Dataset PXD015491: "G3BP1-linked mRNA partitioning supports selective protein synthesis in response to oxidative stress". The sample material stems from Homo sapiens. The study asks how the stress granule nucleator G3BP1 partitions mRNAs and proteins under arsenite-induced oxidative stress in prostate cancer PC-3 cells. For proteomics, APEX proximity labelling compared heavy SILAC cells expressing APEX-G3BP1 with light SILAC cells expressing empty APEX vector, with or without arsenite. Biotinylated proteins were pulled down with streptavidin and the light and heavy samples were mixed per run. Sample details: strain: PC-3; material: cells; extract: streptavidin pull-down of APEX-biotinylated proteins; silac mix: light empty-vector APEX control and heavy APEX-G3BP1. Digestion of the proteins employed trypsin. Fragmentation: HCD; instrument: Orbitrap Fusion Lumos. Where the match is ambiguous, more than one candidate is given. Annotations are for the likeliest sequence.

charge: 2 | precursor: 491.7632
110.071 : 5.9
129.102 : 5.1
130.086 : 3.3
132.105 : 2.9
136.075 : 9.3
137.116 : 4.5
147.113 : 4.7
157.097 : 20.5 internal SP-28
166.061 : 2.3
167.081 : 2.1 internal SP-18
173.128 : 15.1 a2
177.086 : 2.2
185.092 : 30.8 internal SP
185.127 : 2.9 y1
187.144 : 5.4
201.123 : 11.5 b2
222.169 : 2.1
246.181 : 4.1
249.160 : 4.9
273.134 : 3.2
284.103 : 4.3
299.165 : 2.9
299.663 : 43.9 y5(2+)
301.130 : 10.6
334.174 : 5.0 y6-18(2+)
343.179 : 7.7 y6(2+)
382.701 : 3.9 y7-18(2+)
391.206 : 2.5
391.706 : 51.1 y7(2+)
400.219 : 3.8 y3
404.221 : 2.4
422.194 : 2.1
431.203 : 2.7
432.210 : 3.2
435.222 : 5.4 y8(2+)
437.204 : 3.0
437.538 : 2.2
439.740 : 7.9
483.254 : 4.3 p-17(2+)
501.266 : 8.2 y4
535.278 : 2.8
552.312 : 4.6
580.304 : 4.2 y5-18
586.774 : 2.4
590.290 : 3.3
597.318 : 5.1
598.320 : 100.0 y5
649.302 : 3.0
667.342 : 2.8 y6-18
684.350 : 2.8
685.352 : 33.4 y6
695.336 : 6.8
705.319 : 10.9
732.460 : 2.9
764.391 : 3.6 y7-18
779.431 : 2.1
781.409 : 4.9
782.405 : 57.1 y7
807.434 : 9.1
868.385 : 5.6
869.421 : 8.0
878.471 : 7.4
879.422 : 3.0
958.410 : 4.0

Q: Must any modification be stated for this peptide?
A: Yes, it is modified: a heavy SILAC label on R9.

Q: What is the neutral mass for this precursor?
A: That works out to 981.512 Da: (m/z − 1.00728) × 2.

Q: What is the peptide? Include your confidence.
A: {"LSPSPTSQR(+10)": 0.99}